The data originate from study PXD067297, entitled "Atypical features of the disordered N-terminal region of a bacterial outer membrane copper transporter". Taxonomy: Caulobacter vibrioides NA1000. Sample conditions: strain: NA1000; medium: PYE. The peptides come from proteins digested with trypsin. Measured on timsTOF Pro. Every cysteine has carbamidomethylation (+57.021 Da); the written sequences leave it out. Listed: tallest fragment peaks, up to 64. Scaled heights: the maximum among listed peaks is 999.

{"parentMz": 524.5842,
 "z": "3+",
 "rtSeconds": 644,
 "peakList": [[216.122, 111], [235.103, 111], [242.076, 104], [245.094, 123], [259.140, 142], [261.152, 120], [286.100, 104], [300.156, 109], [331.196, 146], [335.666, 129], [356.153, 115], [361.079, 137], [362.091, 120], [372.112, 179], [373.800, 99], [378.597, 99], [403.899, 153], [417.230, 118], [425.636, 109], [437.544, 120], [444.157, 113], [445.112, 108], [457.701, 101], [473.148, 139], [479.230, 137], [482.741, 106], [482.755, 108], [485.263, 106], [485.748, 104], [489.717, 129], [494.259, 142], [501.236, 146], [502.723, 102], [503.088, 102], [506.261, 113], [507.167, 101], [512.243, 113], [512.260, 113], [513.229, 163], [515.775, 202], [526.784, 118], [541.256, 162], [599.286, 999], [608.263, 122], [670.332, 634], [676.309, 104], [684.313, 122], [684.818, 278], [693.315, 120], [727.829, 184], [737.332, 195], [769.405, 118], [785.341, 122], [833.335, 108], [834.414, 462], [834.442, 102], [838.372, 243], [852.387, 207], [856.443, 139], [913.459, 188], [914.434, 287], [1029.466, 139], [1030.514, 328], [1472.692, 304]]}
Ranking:
1. VSGQTADGSVASAHER - 99%
Elemental formula: C62H102N22O26; Bond coverage: 8 of 15; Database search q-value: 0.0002; Source protein: Protein-glutamine gamma-glutamyltransferase-like C-terminal domain-containing protein (CCNA_03887, A0A0H3IA71); Species: Caulobacter vibrioides
Fragment annotation:
300.156 y5++
335.666 y6++
494.259 y4-H2O
512.260 y4
541.256 y11-H2O++
599.286 y5
670.332 y6
684.313 y14-H2O++
684.818 y14-NH3++
693.315 y14++
727.829 y15-H2O++
769.405 y7
785.341 b9-H2O
856.443 y8
913.459 y9
1472.692 y15